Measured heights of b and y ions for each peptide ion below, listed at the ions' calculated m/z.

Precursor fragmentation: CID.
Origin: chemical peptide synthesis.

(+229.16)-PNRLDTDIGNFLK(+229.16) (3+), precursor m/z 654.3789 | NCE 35
BEGIN PEAKS
add_peak(521.280, 100.0) b7++;
add_peak(413.243, 66.0) b5++;
add_peak(920.577, 36.0) y6;
add_peak(489.360, 35.0) y2;
add_peak(663.354, 30.0) b10++;
add_peak(376.276, 29.0) y1;
add_peak(807.493, 24.0) y5;
add_peak(636.428, 23.0) y3;
add_peak(736.888, 18.0) b11++;
add_peak(606.333, 17.0) b9++;
add_peak(793.430, 17.0) b12++;
add_peak(1136.651, 14.0) y8;
add_peak(577.822, 10.0) b8++;
add_peak(463.766, 8.0) b6++;
add_peak(750.471, 8.0) y4;
add_peak(1041.553, 6.0) b7;
add_peak(299.187, 5.0) b3++;
add_peak(441.266, 4.0) b2;
add_peak(597.367, 4.0) b3;
add_peak(825.478, 4.0) b5;
add_peak(404.250, 3.0) y5++;
add_peak(626.343, 3.0) y9++;
add_peak(1154.637, 3.0) b8;
add_peak(375.739, 2.0) y4++;
add_peak(1035.604, 2.0) y7;
add_peak(1211.658, 2.0) b9;
add_peak(1325.701, 2.0) b10;
add_peak(318.718, 1.0) y3++;
add_peak(355.729, 1.0) b4++;
add_peak(568.829, 1.0) y8++;
add_peak(817.957, 1.0) y12++
END PEAKS

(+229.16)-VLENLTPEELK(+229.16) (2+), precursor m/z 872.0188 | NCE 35
BEGIN PEAKS
add_peak(844.498, 100.0) y5;
add_peak(899.540, 48.0) b6;
add_peak(798.492, 39.0) b5;
add_peak(945.545, 39.0) y6;
add_peak(685.408, 33.0) b4;
add_peak(571.365, 24.0) b3;
add_peak(1172.672, 23.0) y8;
add_peak(489.360, 19.0) y2;
add_peak(1414.799, 19.0) y10;
add_peak(329.239, 16.0) b1;
add_peak(442.323, 16.0) b2;
add_peak(376.276, 15.0) y1;
add_peak(618.402, 15.0) y3;
add_peak(1058.630, 13.0) y7;
add_peak(1254.678, 12.0) b9;
add_peak(1301.715, 12.0) y9;
add_peak(1125.635, 9.0) b8;
add_peak(1367.762, 8.0) b10;
add_peak(747.445, 3.0) y4
END PEAKS

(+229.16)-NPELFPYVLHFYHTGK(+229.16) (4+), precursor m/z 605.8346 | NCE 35
BEGIN PEAKS
add_peak(795.935, 100.0) y11++;
add_peak(530.959, 96.0) y11+++;
add_peak(683.393, 45.0) b4;
add_peak(830.461, 41.0) b5;
add_peak(559.801, 17.0) y7++;
add_peak(579.982, 17.0) y12+++;
add_peak(570.308, 16.0) b3;
add_peak(665.877, 16.0) y9++;
add_peak(747.409, 15.0) y10++;
add_peak(616.343, 10.0) y8++;
add_peak(534.345, 7.0) y3;
add_peak(433.297, 6.0) y2;
add_peak(869.469, 6.0) y12++;
add_peak(663.347, 5.0) b14+++;
add_peak(875.464, 4.0) b12++;
add_peak(344.213, 3.0) b1;
add_peak(491.271, 3.0) y6++;
add_peak(682.354, 3.0) b15+++;
add_peak(376.276, 2.0) y1;
add_peak(617.677, 2.0) y13+++;
add_peak(629.665, 2.0) b13+++;
add_peak(671.404, 2.0) y4;
add_peak(720.398, 2.0) b10++;
add_peak(793.932, 2.0) b11++;
add_peak(834.467, 2.0) y5;
add_peak(926.011, 2.0) y13++;
add_peak(267.676, 1.0) y3++;
add_peak(336.206, 1.0) y4++;
add_peak(417.737, 1.0) y5++;
add_peak(444.254, 1.0) y9+++;
add_peak(498.608, 1.0) y10+++;
add_peak(660.691, 1.0) y14+++;
add_peak(981.536, 1.0) y6;
add_peak(1090.577, 1.0) b7
END PEAKS

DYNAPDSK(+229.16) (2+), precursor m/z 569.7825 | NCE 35
BEGIN PEAKS
add_peak(675.387, 100.0) y4;
add_peak(464.178, 70.0) b4;
add_peak(561.230, 55.0) b5;
add_peak(676.257, 29.0) b6;
add_peak(393.140, 13.0) b3;
add_peak(430.737, 12.0) y6++;
add_peak(746.425, 11.0) y5;
add_peak(376.276, 8.0) y1;
add_peak(463.308, 7.0) y2;
add_peak(373.716, 4.0) y5++;
add_peak(338.197, 3.0) y4++;
add_peak(860.468, 3.0) y6;
add_peak(279.098, 2.0) b2;
add_peak(512.269, 2.0) y7++;
add_peak(763.289, 2.0) b7;
add_peak(578.335, 1.0) y3
END PEAKS

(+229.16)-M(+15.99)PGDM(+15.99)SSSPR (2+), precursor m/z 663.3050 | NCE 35
BEGIN PEAKS
add_peak(646.307, 100.0) b4;
add_peak(680.303, 100.0) y6;
add_peak(949.404, 66.7) y9;
add_peak(377.206, 33.3) b1
END PEAKS

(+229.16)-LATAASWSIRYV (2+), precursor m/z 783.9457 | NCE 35
BEGIN PEAKS
add_peak(725.406, 100.0) b11++;
add_peak(643.875, 98.2) b10++;
add_peak(343.254, 66.1) b1;
add_peak(744.445, 53.6) b6;
add_peak(1224.637, 53.6) y11;
add_peak(657.413, 28.6) b5;
add_peak(1153.600, 28.6) y10;
add_peak(414.291, 26.8) b2;
add_peak(981.515, 26.8) y8;
add_peak(1052.552, 25.0) y9;
add_peak(910.478, 21.4) y7;
add_peak(637.367, 19.6) y5;
add_peak(515.339, 17.9) b3;
add_peak(586.376, 17.9) b4;
add_peak(1017.557, 17.9) b8;
add_peak(930.525, 14.3) b7;
add_peak(612.822, 12.5) y11++;
add_peak(823.446, 12.5) y6;
add_peak(550.335, 7.1) y4;
add_peak(437.251, 5.4) y3;
add_peak(526.780, 5.4) y9++;
add_peak(577.304, 5.4) y10++;
add_peak(1130.641, 5.4) b9;
add_peak(412.227, 3.6) y6++;
add_peak(491.261, 3.6) y8++
END PEAKS

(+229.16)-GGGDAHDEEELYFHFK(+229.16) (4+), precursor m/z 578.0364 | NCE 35
BEGIN PEAKS
add_peak(598.628, 100.0) y12+++;
add_peak(516.262, 62.0) b4;
add_peak(793.390, 44.0) y10++;
add_peak(523.344, 34.0) y2;
add_peak(670.302, 28.0) b11++;
add_peak(587.299, 24.0) b5;
add_peak(613.760, 20.0) b10++;
add_peak(751.833, 18.0) b12++;
add_peak(376.276, 16.0) y1;
add_peak(660.403, 13.0) y3;
add_peak(420.196, 11.0) b7++;
add_peak(542.313, 11.0) y6++;
add_peak(735.877, 11.0) y9++;
add_peak(330.705, 10.0) y3++;
add_peak(671.356, 10.0) y8++;
add_peak(362.682, 6.0) b6++;
add_peak(484.717, 6.0) b8++;
add_peak(549.238, 6.0) b9++;
add_peak(596.267, 6.0) b14+++;
add_peak(606.834, 6.0) y7++;
add_peak(825.368, 5.0) b13++;
add_peak(404.239, 4.0) y4++;
add_peak(485.771, 4.0) y5++;
add_peak(645.290, 4.0) b15+++;
add_peak(674.985, 4.0) y15+++;
add_peak(807.471, 4.0) y4;
add_peak(655.978, 2.0) y14+++;
add_peak(324.183, 1.0) y5+++;
add_peak(636.970, 1.0) y13+++;
add_peak(724.358, 1.0) b6;
add_peak(839.385, 1.0) b7;
add_peak(970.535, 1.0) y5
END PEAKS

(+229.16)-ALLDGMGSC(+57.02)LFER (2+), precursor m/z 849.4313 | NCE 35
BEGIN PEAKS
add_peak(1056.460, 100.0) y9;
add_peak(642.402, 93.0) b4;
add_peak(1171.487, 18.0) y10;
add_peak(414.291, 15.0) b2;
add_peak(527.375, 12.0) b3;
add_peak(1284.571, 12.0) y11;
add_peak(301.207, 11.0) b1;
add_peak(1397.655, 10.0) y12;
add_peak(1523.744, 9.0) b12;
add_peak(868.398, 8.0) y7;
add_peak(699.424, 7.0) b5;
add_peak(830.464, 7.0) b6;
add_peak(1247.633, 5.0) b10;
add_peak(887.486, 4.0) b7;
add_peak(974.518, 4.0) b8;
add_peak(1134.548, 4.0) b9;
add_peak(1394.701, 4.0) b11;
add_peak(724.345, 3.0) y5;
add_peak(811.377, 3.0) y6;
add_peak(999.439, 3.0) y8;
add_peak(528.734, 2.0) y9++;
add_peak(434.703, 1.0) y7++;
add_peak(451.230, 1.0) y3;
add_peak(564.314, 1.0) y4
END PEAKS

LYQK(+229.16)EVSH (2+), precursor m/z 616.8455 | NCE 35
BEGIN PEAKS
add_peak(990.582, 100.0) b6;
add_peak(1077.614, 66.0) b7;
add_peak(243.109, 34.0) y2;
add_peak(478.772, 29.0) y6++;
add_peak(891.514, 28.0) b5;
add_peak(539.311, 26.0) b7++;
add_peak(560.303, 22.0) y7++;
add_peak(471.220, 16.0) y4;
add_peak(762.471, 14.0) b4;
add_peak(828.478, 13.0) y5;
add_peak(342.177, 9.0) y3;
add_peak(495.795, 9.0) b6++;
add_peak(956.536, 7.0) y6;
add_peak(414.742, 6.0) y5++;
add_peak(446.260, 5.0) b5++;
add_peak(381.739, 2.0) b4++;
add_peak(405.213, 2.0) b3
END PEAKS

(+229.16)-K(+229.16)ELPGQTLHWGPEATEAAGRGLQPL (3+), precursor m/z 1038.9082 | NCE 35
BEGIN PEAKS
add_peak(1466.760, 100.0) y15;
add_peak(853.493, 84.9) b11++;
add_peak(731.943, 71.7) b9++;
add_peak(1409.738, 52.9) y14;
add_peak(824.982, 49.1) b10++;
add_peak(1325.819, 43.4) b8;
add_peak(663.413, 41.5) b8++;
add_peak(1652.839, 39.6) y16;
add_peak(1011.558, 37.7) y10;
add_peak(829.555, 32.1) b3;
add_peak(606.871, 28.3) b7++;
add_peak(895.453, 28.3) y17++;
add_peak(882.516, 26.4) y9;
add_peak(966.541, 26.4) b13++;
add_peak(716.471, 24.5) b2;
add_peak(811.478, 22.6) y8;
add_peak(1112.606, 22.6) y11;
add_peak(1443.785, 22.6) b23++;
add_peak(1183.643, 20.8) y12;
add_peak(1002.059, 18.9) b14++;
add_peak(556.347, 15.1) b6++;
add_peak(1002.518, 15.1) y19++;
add_peak(1188.142, 15.1) b18++;
add_peak(1379.756, 15.1) b22++;
add_peak(1462.878, 15.1) b9;
add_peak(587.428, 13.2) b1;
add_peak(740.441, 13.2) y7;
add_peak(1143.585, 13.2) y22++;
add_peak(1212.735, 13.2) b7;
add_peak(1111.688, 11.3) b6;
add_peak(1117.104, 11.3) b16++;
add_peak(1152.623, 9.4) b17++;
add_peak(415.281, 7.6) b3++;
add_peak(926.608, 7.6) b4;
add_peak(983.629, 7.6) b5;
add_peak(1294.703, 7.6) b20++;
add_peak(826.923, 5.7) y16++;
add_peak(1200.127, 5.7) y23++;
add_peak(1216.652, 5.7) b19++;
add_peak(1264.648, 5.7) y24++;
add_peak(1789.898, 5.7) y17;
add_peak(358.739, 3.8) b2++;
add_peak(492.318, 3.8) b5++;
add_peak(683.420, 3.8) y6;
add_peak(902.020, 3.8) b12++;
add_peak(1095.059, 3.8) y21++;
add_peak(1312.686, 3.8) y13;
add_peak(463.807, 1.9) b4++;
add_peak(733.884, 1.9) y15++;
add_peak(951.995, 1.9) y18++;
add_peak(1052.583, 1.9) b15++;
add_peak(1648.958, 1.9) b10
END PEAKS

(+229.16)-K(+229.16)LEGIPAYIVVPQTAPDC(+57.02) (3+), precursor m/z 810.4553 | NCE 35
BEGIN PEAKS
add_peak(1020.119, 100.0) b15++;
add_peak(788.324, 70.0) y7;
add_peak(821.521, 64.0) b11++;
add_peak(722.452, 48.0) b9++;
add_peak(665.910, 24.0) b8++;
add_peak(391.128, 22.0) y3;
add_peak(887.393, 11.0) y8;
add_peak(984.600, 9.0) b14++;
add_peak(934.076, 7.0) b13++;
add_peak(999.660, 6.0) b5;
add_peak(500.334, 5.0) b5++;
add_peak(584.379, 5.0) b7++;
add_peak(986.461, 3.0) y9;
add_peak(462.165, 2.0) y4;
add_peak(1126.159, 2.0) b17++;
add_peak(1642.034, 2.0) b11;
add_peak(294.075, 1.0) y2;
add_peak(563.213, 1.0) y5;
add_peak(1099.545, 1.0) y10
END PEAKS

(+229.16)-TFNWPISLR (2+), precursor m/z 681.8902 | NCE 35
BEGIN PEAKS
add_peak(778.409, 100.0) b4;
add_peak(585.372, 61.0) y5;
add_peak(592.329, 60.0) b3;
add_peak(1032.562, 54.0) y8;
add_peak(988.545, 50.0) b6;
add_peak(771.451, 35.0) y6;
add_peak(885.494, 33.0) y7;
add_peak(1075.577, 25.0) b7;
add_peak(331.218, 24.0) b1;
add_peak(1188.661, 21.0) b8;
add_peak(478.286, 17.0) b2;
add_peak(375.235, 9.0) y3;
add_peak(875.461, 6.0) b5;
add_peak(288.203, 4.0) y2;
add_peak(488.319, 4.0) y4
END PEAKS

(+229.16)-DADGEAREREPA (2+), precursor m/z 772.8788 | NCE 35
BEGIN PEAKS
add_peak(601.294, 100.0) y5;
add_peak(531.261, 85.0) b3;
add_peak(1014.496, 74.0) y9;
add_peak(507.752, 49.0) y9++;
add_peak(679.829, 26.0) b10++;
add_peak(615.307, 21.0) b9++;
add_peak(828.432, 21.0) y7;
add_peak(717.325, 18.0) b5;
add_peak(345.197, 14.0) b1;
add_peak(472.251, 14.0) y4;
add_peak(414.720, 13.0) y7++;
add_peak(728.355, 13.0) b11++;
add_peak(1073.506, 8.0) b8;
add_peak(1200.560, 6.0) y11;
add_peak(416.234, 5.0) b2;
add_peak(565.265, 4.0) y10++;
add_peak(944.464, 3.0) b7;
add_peak(537.257, 2.0) b8++;
add_peak(588.283, 2.0) b4;
add_peak(379.201, 1.0) y6++;
add_peak(757.395, 1.0) y6;
add_peak(788.362, 1.0) b6
END PEAKS